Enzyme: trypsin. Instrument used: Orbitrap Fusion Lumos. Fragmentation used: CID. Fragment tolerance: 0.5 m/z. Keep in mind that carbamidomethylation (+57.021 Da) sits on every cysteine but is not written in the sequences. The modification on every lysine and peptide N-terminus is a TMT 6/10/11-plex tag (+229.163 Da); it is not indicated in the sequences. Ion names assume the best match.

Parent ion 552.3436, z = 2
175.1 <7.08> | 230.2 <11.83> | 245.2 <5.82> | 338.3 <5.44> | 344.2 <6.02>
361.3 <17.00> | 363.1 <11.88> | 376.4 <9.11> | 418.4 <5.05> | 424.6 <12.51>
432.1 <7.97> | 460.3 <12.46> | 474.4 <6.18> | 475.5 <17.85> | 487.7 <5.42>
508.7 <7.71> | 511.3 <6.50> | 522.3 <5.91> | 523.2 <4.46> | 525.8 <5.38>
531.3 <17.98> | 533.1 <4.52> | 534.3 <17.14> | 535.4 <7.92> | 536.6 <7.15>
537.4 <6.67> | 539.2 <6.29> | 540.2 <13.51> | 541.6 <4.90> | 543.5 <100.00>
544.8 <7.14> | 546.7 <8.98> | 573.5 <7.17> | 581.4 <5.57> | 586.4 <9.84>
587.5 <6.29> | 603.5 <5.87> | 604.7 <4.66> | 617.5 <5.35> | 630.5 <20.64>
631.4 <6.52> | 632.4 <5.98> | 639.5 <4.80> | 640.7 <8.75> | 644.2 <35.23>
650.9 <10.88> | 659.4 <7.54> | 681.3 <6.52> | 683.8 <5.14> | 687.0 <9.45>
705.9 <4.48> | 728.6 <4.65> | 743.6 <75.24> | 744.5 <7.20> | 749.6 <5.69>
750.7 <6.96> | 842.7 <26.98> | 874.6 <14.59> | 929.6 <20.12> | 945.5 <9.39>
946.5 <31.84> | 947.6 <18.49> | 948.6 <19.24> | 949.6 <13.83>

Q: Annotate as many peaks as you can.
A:
y1+ +R 175.1
y4+ +LVS 474.4
y5+ +V 573.5
y7+ +VA 743.6
b2+ +MV 460.3
b3+ +A 531.3
b4+ +V 630.5
b6+ +LV 842.7
b7+ +S 929.6
y2-NH3+ 245.2
y3-NH3+ 344.2
y3+ or b1+ 361.3
parent-H2O++ 543.5
b4+ M+1 631.4
y7+ M+1 744.5

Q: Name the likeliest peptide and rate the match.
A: MVAVLVSR, secure, 99%

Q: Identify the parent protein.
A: Protein YIPF3 (YIPF3, Q9GZM5), residues 260 to 267.

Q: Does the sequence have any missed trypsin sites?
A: It has none.

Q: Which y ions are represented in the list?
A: y1, y4, y5 and y7.

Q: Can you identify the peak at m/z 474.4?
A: The m/z 474.4 peak is y4+, meaning the last 4 residues (LVSR), charge 1+.